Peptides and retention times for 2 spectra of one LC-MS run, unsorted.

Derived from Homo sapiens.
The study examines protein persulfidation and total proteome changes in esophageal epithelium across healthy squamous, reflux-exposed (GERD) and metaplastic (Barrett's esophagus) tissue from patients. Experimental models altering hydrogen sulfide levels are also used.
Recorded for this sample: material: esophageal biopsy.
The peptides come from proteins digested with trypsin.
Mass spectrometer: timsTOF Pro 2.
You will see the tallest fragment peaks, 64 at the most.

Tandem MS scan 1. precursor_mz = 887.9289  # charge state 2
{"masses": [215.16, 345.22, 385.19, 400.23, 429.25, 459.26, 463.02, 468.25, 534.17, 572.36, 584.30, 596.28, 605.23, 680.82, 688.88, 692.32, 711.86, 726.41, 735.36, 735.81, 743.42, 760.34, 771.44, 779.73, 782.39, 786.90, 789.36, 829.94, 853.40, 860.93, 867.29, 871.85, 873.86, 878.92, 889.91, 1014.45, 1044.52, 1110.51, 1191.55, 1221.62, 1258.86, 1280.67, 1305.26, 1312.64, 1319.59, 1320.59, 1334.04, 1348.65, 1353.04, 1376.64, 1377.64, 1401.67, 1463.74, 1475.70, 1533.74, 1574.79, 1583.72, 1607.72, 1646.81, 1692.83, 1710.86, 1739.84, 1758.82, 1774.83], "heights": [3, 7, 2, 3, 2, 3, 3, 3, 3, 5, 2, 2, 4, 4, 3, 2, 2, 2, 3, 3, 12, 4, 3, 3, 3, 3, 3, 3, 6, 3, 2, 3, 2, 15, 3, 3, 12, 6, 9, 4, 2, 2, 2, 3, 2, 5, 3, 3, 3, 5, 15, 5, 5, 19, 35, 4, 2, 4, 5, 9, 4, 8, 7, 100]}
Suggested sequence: ELGVGQM[+15.9949]DWGNNLGLR
Match confidence: confident
Peak assignments: y13 (1475.70) | precursor-H2O++ (878.92) | y7 (743.42) | y9 (1044.52) | y10 (1191.55) | y3 (345.22) | y12 (1376.64) | y5 (572.36) | y12-CH4SO (1312.64) | b9-H2O (1014.45) | b15-NH3 (1583.72) | b6 (584.30) | y11 (1319.59) | y10++ (596.28)
tR = 84.2 min

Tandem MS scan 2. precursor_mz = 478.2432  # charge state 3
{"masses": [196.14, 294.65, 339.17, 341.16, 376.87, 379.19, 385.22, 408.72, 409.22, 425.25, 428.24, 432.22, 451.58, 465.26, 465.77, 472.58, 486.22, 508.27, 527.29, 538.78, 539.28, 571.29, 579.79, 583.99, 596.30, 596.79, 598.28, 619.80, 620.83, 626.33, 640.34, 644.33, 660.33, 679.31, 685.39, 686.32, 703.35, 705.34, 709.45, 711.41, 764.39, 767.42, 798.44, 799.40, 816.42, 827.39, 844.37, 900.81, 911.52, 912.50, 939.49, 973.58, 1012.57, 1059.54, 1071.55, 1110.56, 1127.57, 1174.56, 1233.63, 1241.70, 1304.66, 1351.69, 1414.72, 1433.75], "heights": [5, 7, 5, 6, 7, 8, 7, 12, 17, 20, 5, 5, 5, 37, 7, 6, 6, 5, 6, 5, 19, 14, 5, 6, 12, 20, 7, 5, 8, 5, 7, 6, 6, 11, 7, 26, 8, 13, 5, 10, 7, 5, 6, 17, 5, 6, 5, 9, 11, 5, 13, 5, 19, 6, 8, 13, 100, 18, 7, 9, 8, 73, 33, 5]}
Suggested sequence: QLDM[+15.9949]ILDEQRR
Match confidence: confident
Peak assignments: y9-CH4SO (1127.57) | y7++ (465.26) | y5-NH3 (686.32) | y9-NH3 (1174.56) | y6-NH3 (799.40) | y4-NH3 (571.29) | y9++ (596.30) | y6++ (408.72) | y5 (703.35) | y10 (1304.66) | y8-NH3 (1059.54) | y10-NH3++ (644.33) | LDEQ internal (486.22) | b7-H2O (827.39) | precursor-NH3+++ (472.58) | y8++ (538.78) | y7-NH3 (912.50) | b3-H2O (339.17) | y6 (816.42)
tR = 45.8 min